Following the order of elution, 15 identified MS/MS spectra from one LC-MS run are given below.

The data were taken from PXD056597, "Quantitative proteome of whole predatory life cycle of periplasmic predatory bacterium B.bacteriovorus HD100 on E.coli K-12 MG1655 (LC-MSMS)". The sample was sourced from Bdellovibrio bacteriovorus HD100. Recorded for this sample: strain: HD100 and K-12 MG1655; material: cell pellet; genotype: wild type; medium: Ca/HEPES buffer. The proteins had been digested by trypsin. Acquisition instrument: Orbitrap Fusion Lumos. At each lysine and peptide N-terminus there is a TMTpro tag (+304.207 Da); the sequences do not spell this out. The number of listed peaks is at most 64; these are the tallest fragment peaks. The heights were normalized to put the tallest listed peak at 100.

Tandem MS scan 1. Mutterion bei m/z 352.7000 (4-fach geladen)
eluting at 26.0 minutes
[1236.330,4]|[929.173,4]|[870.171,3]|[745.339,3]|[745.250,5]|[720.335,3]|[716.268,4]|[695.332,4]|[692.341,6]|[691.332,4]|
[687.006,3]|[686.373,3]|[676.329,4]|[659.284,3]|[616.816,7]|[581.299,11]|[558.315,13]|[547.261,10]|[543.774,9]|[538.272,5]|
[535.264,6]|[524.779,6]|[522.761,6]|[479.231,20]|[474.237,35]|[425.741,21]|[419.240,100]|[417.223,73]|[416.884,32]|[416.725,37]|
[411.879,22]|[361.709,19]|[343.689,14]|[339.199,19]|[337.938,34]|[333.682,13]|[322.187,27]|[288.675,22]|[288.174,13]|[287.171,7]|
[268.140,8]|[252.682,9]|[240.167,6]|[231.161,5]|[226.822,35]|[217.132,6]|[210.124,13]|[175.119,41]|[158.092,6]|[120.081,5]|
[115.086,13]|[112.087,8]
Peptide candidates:
1. RDEQRPFR, 99%
Precursor mass error: +0.4 ppm
Residues whose order the peaks leave open: E3-Q4
Explained peaks:
175.119 → y1
322.187 → y2
419.240 → y3
210.124 → y3++
288.174 → y4++
416.725 → y6++
474.237 → y7++
231.161 → b1++
288.675 → b2++
417.223 → b4++
158.092 → y1-NH3
558.315 → y4-NH3
686.373 → y5-NH3
343.689 → y5-NH3++
112.087 → Imm-R-NH3
120.081 → Imm-F

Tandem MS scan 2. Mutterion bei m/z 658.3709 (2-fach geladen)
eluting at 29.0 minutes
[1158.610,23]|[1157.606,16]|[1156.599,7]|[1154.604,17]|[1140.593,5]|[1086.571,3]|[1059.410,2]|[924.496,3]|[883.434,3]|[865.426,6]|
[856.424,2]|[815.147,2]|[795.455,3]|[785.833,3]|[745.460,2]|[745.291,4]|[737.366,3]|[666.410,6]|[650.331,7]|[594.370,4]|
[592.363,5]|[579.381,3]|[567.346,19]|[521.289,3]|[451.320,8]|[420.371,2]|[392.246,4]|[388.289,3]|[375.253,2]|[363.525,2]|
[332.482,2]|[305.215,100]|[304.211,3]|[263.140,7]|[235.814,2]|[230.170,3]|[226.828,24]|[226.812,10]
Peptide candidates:
1. SEGTADK, 85%
Precursor mass error: -0.3 ppm
Residues whose order the peaks leave open: G3-D6
Explained peaks:
451.320 → y1
795.455 → y5
924.496 → y6
392.246 → b1
521.289 → b2
865.426 → b6
305.215 → intact tag

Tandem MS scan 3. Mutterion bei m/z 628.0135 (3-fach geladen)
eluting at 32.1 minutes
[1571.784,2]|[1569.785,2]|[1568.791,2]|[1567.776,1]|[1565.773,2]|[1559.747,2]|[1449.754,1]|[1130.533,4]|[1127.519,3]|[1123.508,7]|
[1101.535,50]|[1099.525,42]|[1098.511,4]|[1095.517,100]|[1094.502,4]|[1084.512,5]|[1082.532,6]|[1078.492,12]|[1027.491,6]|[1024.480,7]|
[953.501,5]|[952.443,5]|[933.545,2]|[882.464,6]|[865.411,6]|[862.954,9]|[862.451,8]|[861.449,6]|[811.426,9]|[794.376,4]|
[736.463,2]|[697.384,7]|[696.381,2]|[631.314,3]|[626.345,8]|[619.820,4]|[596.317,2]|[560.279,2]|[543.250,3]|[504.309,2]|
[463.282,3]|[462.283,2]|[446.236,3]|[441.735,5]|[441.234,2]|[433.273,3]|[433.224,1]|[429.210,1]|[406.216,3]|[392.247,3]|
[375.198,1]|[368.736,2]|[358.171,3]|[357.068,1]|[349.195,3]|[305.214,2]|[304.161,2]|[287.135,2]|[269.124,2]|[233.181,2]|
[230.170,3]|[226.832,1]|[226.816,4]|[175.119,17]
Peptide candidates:
1. QAQQAAEDKER, 90%
Precursor mass error: -0.8 ppm
Residues whose order the peaks leave open: Q3-D8
Explained peaks:
175.119 → y1
304.161 → y2
736.463 → y3
368.736 → y3++
1449.754 → y10
433.273 → b1
504.309 → b2
287.135 → y2-NH3
305.214 → intact tag
Likely interfering peptide: SAYANAAER, 2+, precursor 628.83. Ions: y3 375.198, y4 446.236, b2 463.282, y5 560.279, b3 626.345, y6 631.314, b4 697.384, y7 794.376, b5 811.426, y8 865.411, b6 882.464, b7 953.501

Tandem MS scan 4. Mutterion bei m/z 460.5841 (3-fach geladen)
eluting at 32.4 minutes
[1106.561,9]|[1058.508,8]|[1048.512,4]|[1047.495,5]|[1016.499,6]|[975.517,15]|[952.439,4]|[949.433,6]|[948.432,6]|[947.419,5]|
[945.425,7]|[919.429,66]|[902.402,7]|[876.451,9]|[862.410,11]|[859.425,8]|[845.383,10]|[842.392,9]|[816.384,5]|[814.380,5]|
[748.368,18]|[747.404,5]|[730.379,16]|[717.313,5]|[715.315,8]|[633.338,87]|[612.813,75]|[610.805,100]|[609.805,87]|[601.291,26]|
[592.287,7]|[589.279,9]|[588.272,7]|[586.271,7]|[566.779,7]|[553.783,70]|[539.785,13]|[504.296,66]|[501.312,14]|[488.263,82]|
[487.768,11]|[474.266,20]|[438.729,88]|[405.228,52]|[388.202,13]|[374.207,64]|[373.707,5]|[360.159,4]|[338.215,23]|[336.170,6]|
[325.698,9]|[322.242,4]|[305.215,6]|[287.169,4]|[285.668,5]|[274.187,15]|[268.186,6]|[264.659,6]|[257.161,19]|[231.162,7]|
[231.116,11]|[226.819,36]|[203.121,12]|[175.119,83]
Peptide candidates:
1. RGNDEVMVR, 99%
Precursor mass error: -0.5 ppm
Residues whose order the peaks leave open: none
Explained peaks:
175.119 → y1
274.187 → y2
405.228 → y3
504.296 → y4
633.338 → y5
748.368 → y6
862.410 → y7
919.429 → y8
231.162 → b1++
747.404 → b4
374.207 → b4++
876.451 → b5
438.729 → b5++
975.517 → b6
488.263 → b6++
1106.561 → b7
553.783 → b7++
257.161 → y2-NH3
388.202 → y3-NH3
845.383 → y7-NH3
902.402 → y8-NH3
501.312 → b2-NH3
730.379 → b4-NH3
859.425 → b5-NH3
203.121 → int(VM-CO)
231.116 → int(VM)
360.159 → int(EVM)
305.215 → intact tag

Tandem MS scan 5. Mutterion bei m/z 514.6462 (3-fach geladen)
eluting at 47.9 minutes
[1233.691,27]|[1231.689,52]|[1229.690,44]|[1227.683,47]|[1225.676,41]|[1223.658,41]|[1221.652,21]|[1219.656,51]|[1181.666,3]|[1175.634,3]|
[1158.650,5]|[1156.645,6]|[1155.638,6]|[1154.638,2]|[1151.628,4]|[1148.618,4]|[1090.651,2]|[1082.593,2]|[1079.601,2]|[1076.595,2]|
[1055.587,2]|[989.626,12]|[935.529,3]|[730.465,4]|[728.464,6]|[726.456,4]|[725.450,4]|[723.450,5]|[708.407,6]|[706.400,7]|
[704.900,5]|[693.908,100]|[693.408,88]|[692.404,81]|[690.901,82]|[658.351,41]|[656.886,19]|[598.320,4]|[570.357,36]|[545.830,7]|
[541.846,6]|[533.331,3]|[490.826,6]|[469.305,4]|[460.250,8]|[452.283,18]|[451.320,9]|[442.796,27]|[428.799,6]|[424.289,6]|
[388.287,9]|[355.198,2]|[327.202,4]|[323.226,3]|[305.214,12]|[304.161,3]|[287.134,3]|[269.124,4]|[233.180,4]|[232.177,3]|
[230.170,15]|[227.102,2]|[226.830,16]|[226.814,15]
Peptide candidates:
1. FKPTGVER, 90%
Precursor mass error: -3.6 ppm
Residues whose order the peaks leave open: P3-T4, E7-R8
Explained peaks:
304.161 → y2
460.250 → y4
658.351 → y6
1090.651 → y7
545.830 → y7++
452.283 → b1
442.796 → b2++
541.846 → b4++
570.357 → b5++
287.134 → y2-NH3
533.331 → b4-NH3++
424.289 → a1
305.214 → intact tag

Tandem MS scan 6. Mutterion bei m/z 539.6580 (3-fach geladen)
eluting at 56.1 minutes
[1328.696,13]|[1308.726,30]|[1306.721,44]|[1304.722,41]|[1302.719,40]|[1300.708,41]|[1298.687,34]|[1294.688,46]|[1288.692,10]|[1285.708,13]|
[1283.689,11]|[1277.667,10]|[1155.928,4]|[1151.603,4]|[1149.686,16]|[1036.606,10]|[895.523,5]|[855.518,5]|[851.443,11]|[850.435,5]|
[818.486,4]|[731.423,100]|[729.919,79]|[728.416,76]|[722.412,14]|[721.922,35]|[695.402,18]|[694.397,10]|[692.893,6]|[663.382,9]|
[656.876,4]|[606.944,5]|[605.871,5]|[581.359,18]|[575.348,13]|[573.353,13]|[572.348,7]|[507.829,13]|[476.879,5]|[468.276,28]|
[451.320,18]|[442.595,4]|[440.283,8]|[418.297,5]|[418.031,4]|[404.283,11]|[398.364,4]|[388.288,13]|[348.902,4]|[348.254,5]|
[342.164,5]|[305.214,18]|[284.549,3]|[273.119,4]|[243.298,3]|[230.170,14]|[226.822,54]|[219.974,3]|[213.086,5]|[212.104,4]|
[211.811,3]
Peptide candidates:
1. YLNSLKDR, 90%
Precursor mass error: -1.3 ppm
Residues whose order the peaks leave open: S4-L5, K6-D7
Explained peaks:
1036.606 → y6
1149.686 → y7
575.348 → y7++
468.276 → b1
581.359 → b2
695.402 → b3
895.523 → b5
721.922 → b7++
273.119 → y2-NH3
440.283 → a1
305.214 → intact tag

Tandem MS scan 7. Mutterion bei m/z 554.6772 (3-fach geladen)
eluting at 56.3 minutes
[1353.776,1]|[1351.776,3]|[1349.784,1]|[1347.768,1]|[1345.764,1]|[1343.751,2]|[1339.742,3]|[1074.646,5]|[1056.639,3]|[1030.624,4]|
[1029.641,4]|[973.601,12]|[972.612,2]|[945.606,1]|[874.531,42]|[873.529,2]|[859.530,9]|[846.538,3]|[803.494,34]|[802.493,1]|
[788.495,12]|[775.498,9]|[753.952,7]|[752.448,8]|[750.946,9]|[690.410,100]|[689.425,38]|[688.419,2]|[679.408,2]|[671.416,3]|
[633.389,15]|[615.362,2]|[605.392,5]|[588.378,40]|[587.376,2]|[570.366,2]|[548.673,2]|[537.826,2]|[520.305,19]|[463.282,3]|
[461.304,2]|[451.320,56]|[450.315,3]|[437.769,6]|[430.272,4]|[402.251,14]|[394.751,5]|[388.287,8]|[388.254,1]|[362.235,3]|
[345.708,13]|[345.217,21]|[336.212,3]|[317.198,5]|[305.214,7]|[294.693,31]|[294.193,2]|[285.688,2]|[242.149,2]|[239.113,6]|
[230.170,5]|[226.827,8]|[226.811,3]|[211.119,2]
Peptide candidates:
1. GTGLGLAVTHK, 99%
Precursor mass error: -1.4 ppm
Residues whose order the peaks leave open: none
Explained peaks:
451.320 → y1
588.378 → y2
294.693 → y2++
689.425 → y3
345.217 → y3++
788.495 → y4
394.751 → y4++
859.530 → y5
430.272 → y5++
972.612 → y6
1029.641 → y7
362.235 → b1
463.282 → b2
520.305 → b3
633.389 → b4
690.410 → b5
803.494 → b6
874.531 → b7
973.601 → b8
1074.646 → b9
570.366 → y2-H2O
671.416 → y3-H2O
336.212 → y3-H2O++
1056.639 → b9-H2O
605.392 → a4
775.498 → a6
846.538 → a7
945.606 → a8
548.673 → precursor-H2O+++
211.119 → int(TH-CO)
239.113 → int(TH)
242.149 → int(GLA)
305.214 → intact tag

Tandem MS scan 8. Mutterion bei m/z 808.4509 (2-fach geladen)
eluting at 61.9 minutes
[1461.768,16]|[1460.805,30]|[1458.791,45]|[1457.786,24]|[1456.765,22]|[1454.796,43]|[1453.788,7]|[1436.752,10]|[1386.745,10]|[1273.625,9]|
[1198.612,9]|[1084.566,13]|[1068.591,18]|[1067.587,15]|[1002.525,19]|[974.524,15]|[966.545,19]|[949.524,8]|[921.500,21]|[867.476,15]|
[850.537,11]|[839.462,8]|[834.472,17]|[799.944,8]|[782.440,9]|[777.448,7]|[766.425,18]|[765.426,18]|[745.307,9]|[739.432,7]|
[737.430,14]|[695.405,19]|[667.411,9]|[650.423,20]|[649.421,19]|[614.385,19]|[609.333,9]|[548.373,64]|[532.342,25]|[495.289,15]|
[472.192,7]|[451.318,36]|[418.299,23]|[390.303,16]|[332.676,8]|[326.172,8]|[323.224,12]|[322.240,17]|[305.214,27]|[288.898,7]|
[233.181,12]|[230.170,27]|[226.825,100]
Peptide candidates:
1. LNYSGYYK, 99%
Precursor mass error: -1.9 ppm
Residues whose order the peaks leave open: none
Explained peaks:
451.318 → y1
614.385 → y2
777.448 → y3
834.472 → y4
921.500 → y5
1084.566 → y6
1198.612 → y7
418.299 → b1
532.342 → b2
695.405 → b3
782.440 → b4
839.462 → b5
1002.525 → b6
390.303 → a1
667.411 → a3
974.524 → a6
799.944 → precursor-NH3++
305.214 → intact tag

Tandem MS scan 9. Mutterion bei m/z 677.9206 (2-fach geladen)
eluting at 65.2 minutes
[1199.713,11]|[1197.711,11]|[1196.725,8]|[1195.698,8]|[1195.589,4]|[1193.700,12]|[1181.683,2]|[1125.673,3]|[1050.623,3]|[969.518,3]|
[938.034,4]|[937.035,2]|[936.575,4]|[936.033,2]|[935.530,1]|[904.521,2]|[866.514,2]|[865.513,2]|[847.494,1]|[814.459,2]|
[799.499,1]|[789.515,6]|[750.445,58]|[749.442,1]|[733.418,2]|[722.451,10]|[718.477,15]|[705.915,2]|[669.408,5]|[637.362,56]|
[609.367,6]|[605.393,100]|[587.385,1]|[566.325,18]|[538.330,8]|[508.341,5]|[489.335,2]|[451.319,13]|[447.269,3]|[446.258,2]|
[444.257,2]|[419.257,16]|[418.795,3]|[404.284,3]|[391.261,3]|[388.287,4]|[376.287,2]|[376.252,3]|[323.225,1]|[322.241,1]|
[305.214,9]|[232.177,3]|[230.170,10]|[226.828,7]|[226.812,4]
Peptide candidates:
1. NFALPGK, 99%
Precursor mass error: +0.1 ppm
Residues whose order the peaks leave open: none
Explained peaks:
451.319 → y1
508.341 → y2
605.393 → y3
718.477 → y4
789.515 → y5
936.575 → y6
419.257 → b1
566.325 → b2
637.362 → b3
750.445 → b4
847.494 → b5
904.521 → b6
587.385 → y3-H2O
733.418 → b4-NH3
391.261 → a1
538.330 → a2
609.367 → a3
722.451 → a4
669.408 → precursor-NH3++
305.214 → intact tag

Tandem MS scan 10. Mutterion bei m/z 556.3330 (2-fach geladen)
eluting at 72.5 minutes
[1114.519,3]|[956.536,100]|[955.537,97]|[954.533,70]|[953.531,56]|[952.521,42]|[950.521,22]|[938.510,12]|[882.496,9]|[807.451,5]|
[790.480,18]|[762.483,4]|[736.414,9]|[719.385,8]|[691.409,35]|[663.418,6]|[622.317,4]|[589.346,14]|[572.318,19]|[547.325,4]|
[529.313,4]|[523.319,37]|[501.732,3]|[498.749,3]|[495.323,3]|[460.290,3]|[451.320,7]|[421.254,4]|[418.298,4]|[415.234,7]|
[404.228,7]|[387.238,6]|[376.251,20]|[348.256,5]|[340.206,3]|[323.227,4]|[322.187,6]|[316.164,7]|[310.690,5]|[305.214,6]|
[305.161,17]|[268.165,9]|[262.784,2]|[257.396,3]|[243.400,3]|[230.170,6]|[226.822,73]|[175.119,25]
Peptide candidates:
1. AFPAVFR, 99%
Precursor mass error: +0.4 ppm
Residues whose order the peaks leave open: P3-A4
Explained peaks:
175.119 → y1
322.187 → y2
421.254 → y3
589.346 → y5
736.414 → y6
376.251 → b1
523.319 → b2
691.409 → b4
790.480 → b5
305.161 → y2-NH3
404.228 → y3-NH3
572.318 → y5-NH3
719.385 → y6-NH3
348.256 → a1
495.323 → a2
663.418 → a4
762.483 → a5
547.325 → precursor-H2O++
268.165 → int(PAV)
316.164 → int(FPA)
415.234 → int(FPAV)
305.214 → intact tag

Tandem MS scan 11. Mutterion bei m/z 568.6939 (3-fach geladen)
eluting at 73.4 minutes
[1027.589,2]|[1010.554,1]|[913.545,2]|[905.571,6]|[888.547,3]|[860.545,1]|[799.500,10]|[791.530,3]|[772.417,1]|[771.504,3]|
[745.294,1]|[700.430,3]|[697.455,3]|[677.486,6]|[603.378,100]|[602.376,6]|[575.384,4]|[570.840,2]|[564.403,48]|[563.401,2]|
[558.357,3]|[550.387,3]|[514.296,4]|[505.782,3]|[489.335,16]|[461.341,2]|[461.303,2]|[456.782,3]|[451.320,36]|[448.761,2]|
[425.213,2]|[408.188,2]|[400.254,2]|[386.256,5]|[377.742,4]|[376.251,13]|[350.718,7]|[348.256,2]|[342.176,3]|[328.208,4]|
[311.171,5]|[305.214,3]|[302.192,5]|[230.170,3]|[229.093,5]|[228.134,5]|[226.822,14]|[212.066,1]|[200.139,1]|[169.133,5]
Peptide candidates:
1. ALNPVNNIIK, 99%
Precursor mass error: +0.5 ppm
Residues whose order the peaks leave open: none
Explained peaks:
451.320 → y1
564.403 → y2
677.486 → y3
791.530 → y4
905.571 → y5
376.251 → b1
489.335 → b2
603.378 → b3
700.430 → b4
799.500 → b5
913.545 → b6
1027.589 → b7
888.547 → y5-NH3
1010.554 → b7-NH3
348.256 → a1
461.341 → a2
575.384 → a3
771.504 → a5
200.139 → int(LN-CO)
228.134 → int(LN)
229.093 → int(NN)
311.171 → int(NPV)
342.176 → int(NNI)
425.213 → int(NPVN)
305.214 → intact tag

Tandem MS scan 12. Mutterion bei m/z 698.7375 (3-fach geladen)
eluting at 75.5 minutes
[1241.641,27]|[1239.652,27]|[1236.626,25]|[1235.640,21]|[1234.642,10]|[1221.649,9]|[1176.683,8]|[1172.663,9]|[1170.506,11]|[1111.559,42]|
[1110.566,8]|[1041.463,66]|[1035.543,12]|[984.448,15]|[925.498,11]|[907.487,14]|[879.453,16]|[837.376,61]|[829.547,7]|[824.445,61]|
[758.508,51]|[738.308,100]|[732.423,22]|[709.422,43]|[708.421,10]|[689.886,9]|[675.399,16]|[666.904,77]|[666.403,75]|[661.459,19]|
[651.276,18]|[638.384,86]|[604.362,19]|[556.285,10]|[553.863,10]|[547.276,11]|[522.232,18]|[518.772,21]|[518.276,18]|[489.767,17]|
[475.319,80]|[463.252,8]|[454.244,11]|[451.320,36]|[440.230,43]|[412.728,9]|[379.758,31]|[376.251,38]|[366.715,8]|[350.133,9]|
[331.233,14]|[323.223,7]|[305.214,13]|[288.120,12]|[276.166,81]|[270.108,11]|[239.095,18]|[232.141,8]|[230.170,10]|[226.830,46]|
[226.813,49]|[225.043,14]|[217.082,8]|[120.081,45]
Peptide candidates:
1. GEIAGM[+15.9949]VGMVAPPLK, 90%
Precursor mass error: +1.6 ppm
Residues whose order the peaks leave open: G1-I3, V7-G8, M9-V10, P13-L14
Explained peaks:
451.320 → y1
661.459 → y3
331.233 → y3++
758.508 → y4
379.758 → y4++
829.547 → y5
604.362 → b3
675.399 → b4
732.423 → b5
879.453 → b6
1035.543 → b8
305.214 → intact tag
Likely interfering peptide: AVYADTEGFVSEMDTR, 3+, precursor 699.00. Ions: y2 276.166, b2 475.319, y4 522.232, b3 638.384, y5 651.276, b4 709.422, y6 738.308, b5 824.445, y7 837.376, b6 925.498, y8 984.448, y9 1041.463, b8 1111.559, y10 1170.506

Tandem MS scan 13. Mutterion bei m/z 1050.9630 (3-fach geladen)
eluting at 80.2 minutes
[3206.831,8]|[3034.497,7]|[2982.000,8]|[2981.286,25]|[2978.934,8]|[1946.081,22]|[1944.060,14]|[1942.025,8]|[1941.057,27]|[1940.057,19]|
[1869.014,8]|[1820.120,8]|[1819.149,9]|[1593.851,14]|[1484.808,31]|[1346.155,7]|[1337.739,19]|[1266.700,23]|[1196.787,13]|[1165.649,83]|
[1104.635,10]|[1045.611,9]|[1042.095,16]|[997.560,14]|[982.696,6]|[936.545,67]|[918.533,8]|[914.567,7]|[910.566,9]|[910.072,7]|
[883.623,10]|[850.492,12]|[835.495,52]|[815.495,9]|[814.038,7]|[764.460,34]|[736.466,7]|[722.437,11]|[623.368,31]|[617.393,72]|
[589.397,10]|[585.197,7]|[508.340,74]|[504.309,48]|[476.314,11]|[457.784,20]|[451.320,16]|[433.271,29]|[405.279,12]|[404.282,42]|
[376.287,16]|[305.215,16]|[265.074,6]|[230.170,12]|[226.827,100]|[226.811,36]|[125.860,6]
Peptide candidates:
1. VPVSGAVMVSTPQNVALVDVKK, 90%
Precursor mass error: +0.1 ppm
Residues whose order the peaks leave open: P2-A6, V9-T11, P12-L17, V18-D19
Explained peaks:
451.320 → y1
883.623 → y2
982.696 → y3
1196.787 → y5
1819.149 → y11
910.072 → y11++
404.282 → b1
815.495 → b6
914.567 → b7
1045.611 → b8
376.287 → a1
305.215 → intact tag
910.566 → y11++ isotope
Likely interfering peptide: QAIFATPAFQVDGK, 2+, precursor 1051.10. Ions: b2 504.309, y2 508.340, b3 617.393, y3 623.368, y4 722.437, b4 764.460, y5 850.492, b6 936.545, y6 997.560, b8 1104.635, y8 1165.649, y9 1266.700, y10 1337.739, y11 1484.808

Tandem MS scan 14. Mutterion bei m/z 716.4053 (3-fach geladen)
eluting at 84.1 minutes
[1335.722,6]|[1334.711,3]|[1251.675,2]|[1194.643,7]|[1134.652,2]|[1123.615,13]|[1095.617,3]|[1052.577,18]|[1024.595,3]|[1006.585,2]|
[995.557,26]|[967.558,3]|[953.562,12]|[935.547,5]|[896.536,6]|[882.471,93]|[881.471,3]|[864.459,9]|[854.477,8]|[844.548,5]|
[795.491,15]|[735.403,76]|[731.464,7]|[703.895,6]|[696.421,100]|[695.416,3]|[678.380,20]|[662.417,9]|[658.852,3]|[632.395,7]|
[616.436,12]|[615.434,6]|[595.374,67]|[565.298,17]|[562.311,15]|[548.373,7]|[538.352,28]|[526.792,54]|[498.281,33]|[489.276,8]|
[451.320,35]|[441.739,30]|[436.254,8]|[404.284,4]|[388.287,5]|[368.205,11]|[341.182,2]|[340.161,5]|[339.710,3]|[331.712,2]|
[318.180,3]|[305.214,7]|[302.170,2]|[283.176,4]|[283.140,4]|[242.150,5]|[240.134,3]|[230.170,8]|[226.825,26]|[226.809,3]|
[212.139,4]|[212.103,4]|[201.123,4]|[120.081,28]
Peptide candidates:
1. MEIGFLGAAGTVTGSK, 99%
Precursor mass error: -0.6 ppm
Residues whose order the peaks leave open: none
Explained peaks:
451.320 → y1
538.352 → y2
595.374 → y3
696.421 → y4
795.491 → y5
896.536 → y6
953.562 → y7
1024.595 → y8
436.254 → b1
565.298 → b2
678.380 → b3
735.403 → b4
882.471 → b5
995.557 → b6
1052.577 → b7
1123.615 → b8
1194.643 → b9
1251.675 → b10
339.710 → y4-H2O++
935.547 → y7-H2O
1006.585 → y8-H2O
1134.652 → y10-H2O
864.459 → b5-H2O
1334.711 → b11-H2O
854.477 → a5
967.558 → a6
1095.617 → a8
201.123 → int(TV)
242.150 → int(LGA)
302.170 → int(TVT)
318.180 → int(IGF)
120.081 → Imm-F
305.214 → intact tag

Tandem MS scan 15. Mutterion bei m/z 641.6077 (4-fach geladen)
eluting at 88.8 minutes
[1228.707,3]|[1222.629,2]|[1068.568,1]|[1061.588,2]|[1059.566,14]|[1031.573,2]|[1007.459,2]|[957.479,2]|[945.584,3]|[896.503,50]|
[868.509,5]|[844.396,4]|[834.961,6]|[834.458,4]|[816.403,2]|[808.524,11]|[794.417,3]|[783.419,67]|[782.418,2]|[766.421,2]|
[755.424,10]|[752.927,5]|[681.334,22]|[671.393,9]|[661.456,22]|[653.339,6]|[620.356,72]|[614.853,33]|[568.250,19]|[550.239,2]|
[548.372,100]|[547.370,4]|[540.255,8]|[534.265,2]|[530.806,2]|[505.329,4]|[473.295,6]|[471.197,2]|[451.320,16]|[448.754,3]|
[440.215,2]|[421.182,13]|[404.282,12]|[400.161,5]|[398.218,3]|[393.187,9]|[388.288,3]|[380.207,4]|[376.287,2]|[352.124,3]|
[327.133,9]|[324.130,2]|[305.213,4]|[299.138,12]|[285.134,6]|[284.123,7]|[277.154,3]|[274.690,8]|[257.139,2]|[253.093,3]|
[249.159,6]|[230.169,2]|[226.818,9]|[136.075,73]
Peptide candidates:
1. VTDYLYYLPADHFLPK, 85%
2. VTDYLYYLPADHFIPK, 10%
Leucine and isoleucine cannot be told apart here.
Precursor mass error: -0.1 ppm
Residues whose order the peaks leave open: P9-A10
Explained peaks, taking the likeliest candidate:
451.320 → y1
548.372 → y2
274.690 → y2++
661.456 → y3
808.524 → y4
945.584 → y5
473.295 → y5++
530.806 → y6++
1228.707 → y8
614.853 → y8++
671.393 → y9++
752.927 → y10++
834.458 → y11++
404.282 → b1
505.329 → b2
620.356 → b3
783.419 → b4
896.503 → b5
1059.566 → b6
1222.629 → b7
376.287 → a1
755.424 → a4
868.509 → a5
1031.573 → a6
249.159 → int(YL-CO)
253.093 → int(DH)
257.139 → int(HF-CO)
277.154 → int(YL)
284.123 → int(PAD)
285.134 → int(HF)
299.138 → int(YY-CO)
324.130 → int(ADH)
327.133 → int(YY)
398.218 → int(HFL)
400.161 → int(DHF)
421.182 → int(PADH)
440.215 → int(YLY)
471.197 → int(ADHF)
568.250 → int(PADHF)
681.334 → int(PADHFL)
136.075 → Imm-Y
305.213 → intact tag
834.961 → y11++ isotope